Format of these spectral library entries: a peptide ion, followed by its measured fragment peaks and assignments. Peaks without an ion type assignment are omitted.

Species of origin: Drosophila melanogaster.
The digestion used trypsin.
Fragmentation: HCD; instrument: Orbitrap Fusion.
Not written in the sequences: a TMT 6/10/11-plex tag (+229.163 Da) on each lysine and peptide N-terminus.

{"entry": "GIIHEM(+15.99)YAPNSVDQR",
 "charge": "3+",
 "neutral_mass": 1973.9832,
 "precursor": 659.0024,
 "ions": [[136.076, 6, "imm Y"], [175.120, 12, "y1"], [212.104, 8, "internal PN"], [230.171, 5, "tag ion"], [259.076, 6, "internal EM(+15.99)-H2O"], [277.086, 5, "internal EM(+15.99)"], [285.168, 5, "y2-H2O"], [286.152, 10, "y2-NH3"], [287.193, 7, "b1"], [299.136, 7, "internal PNS"], [303.178, 100, "y2"], [325.714, 60, "b4^2+"], [372.282, 13, "a2"], [390.236, 86, "b5^2+"], [400.277, 40, "b2"], [408.206, 5, "y7^2+"], [454.749, 5, "b6-H2O^2+"], [463.754, 69, "b6^2+"], [485.368, 11, "a3"], [513.235, 8, "internal PNSVD"], [513.362, 93, "b3"], [545.287, 12, "b7^2+"], [580.806, 6, "b8^2+"], [604.309, 8, "y5"], [622.428, 8, "a4"], [650.423, 20, "b4"], [718.353, 10, "y6"], [779.467, 10, "b5"], [798.378, 5, "y7-NH3"], [815.406, 60, "y7"], [886.444, 14, "y8"], [1049.509, 10, "y9"], [1132.547, 6, "y10-CH4SO"]]}
Probability: 99%

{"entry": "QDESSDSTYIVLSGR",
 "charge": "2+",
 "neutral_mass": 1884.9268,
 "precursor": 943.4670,
 "ions": [[136.075, 49, "imm Y"], [158.092, 16, "y1-NH3"], [175.119, 37, "y1"], [230.170, 100, "tag ion"], [302.145, 17, "y3-NH3"], [319.171, 22, "y3"], [330.233, 37, "a1"], [358.228, 44, "b1"], [415.229, 13, "y4-NH3"], [432.255, 29, "y4"], [473.254, 92, "b2"], [531.323, 20, "y5"], [574.302, 17, "a3"], [602.297, 35, "b3"], [644.407, 13, "y6"], [689.328, 19, "b4"], [891.387, 60, "b6"], [934.963, 20, "p-NH3^2+"], [978.420, 16, "b7"], [995.549, 94, "y9"], [1061.456, 31, "b8-H2O"], [1079.465, 44, "b8"], [1214.536, 14, "a9"], [1242.529, 37, "b9"], [1243.531, 37, "b9 M+1"], [1284.638, 19, "y12"], [1285.644, 24, "y12 M+1"], [1355.613, 18, "b10"], [1356.617, 21, "b10 M+1"], [1413.682, 27, "y13"], [1414.684, 36, "y13 M+1"], [1528.706, 16, "y14"], [1529.712, 25, "y14 M+1"]]}
Probability: 99%

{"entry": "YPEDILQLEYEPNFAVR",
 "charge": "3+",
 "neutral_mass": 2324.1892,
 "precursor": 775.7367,
 "ions": [[136.076, 9, "imm Y"], [175.119, 11, "y1"], [212.103, 9, "internal PN"], [214.155, 3, "internal LQ-CO"], [215.139, 2, "internal LE-CO"], [225.123, 2, "internal LE-H2O"], [230.170, 11, "tag ion"], [242.150, 9, "internal LQ"], [243.134, 4, "internal LE"], [265.118, 4, "internal EY-CO"], [274.187, 2, "y2"], [293.113, 3, "internal EY"], [342.129, 4, "internal PED"], [345.224, 4, "y3"], [359.171, 8, "internal PNF"], [365.238, 6, "a1"], [393.233, 22, "b1"], [430.208, 7, "internal PNFA"], [492.293, 3, "y4"], [606.336, 3, "y5"], [619.329, 5, "b3"], [686.362, 5, "y6-NH3"], [703.389, 48, "y6"], [731.378, 2, "y12-NH3^2+"], [734.356, 100, "b4"], [819.445, 3, "a5"], [832.432, 10, "y7"], [847.440, 56, "b5"], [932.529, 3, "a6"], [960.524, 20, "b6"], [995.495, 23, "y8"], [1088.582, 10, "b7"], [1106.527, 3, "y9-H2O"], [1124.537, 14, "y9"], [1237.621, 8, "y10"], [1238.624, 10, "y10 M+1"]]}
Probability: 99%

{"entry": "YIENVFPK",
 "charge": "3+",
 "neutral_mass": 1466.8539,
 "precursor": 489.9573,
 "ions": [[120.081, 58, "imm F"], [136.076, 2, "imm Y"], [230.170, 27, "tag ion"], [237.167, 15, "y2^2+"], [365.238, 4, "a1"], [376.275, 33, "y1"], [393.233, 19, "b1"], [473.328, 100, "y2"], [478.322, 4, "a2"], [506.317, 21, "b2"], [607.364, 5, "a3"], [620.396, 6, "y3"], [635.359, 35, "b3"], [721.407, 11, "a4"], [732.378, 1, "b4-NH3"], [749.402, 74, "b4"], [820.475, 10, "a5"], [848.471, 14, "b5"]]}
Probability: 99%

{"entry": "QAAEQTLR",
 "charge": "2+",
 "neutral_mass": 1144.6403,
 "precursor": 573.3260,
 "ions": [[158.092, 21, "y1-NH3"], [175.119, 100, "y1"], [230.170, 82, "tag ion"], [271.176, 21, "y2-NH3"], [288.203, 13, "y2"], [330.233, 33, "a1"], [358.228, 59, "b1"], [372.223, 9, "y3-NH3"], [389.250, 8, "y3"], [401.270, 8, "a2"], [429.265, 47, "b2"], [500.302, 67, "b3"], [517.309, 39, "y4"], [564.322, 9, "p-H2O^2+"], [564.813, 13, "p-NH3^2+"], [601.350, 16, "a4"], [629.345, 95, "b4"], [717.388, 23, "y6"], [729.408, 12, "a5"], [757.403, 67, "b5"], [788.425, 66, "y7"], [830.457, 11, "a6"], [840.441, 22, "b6-H2O"], [858.451, 42, "b6"]]}
Probability: 99%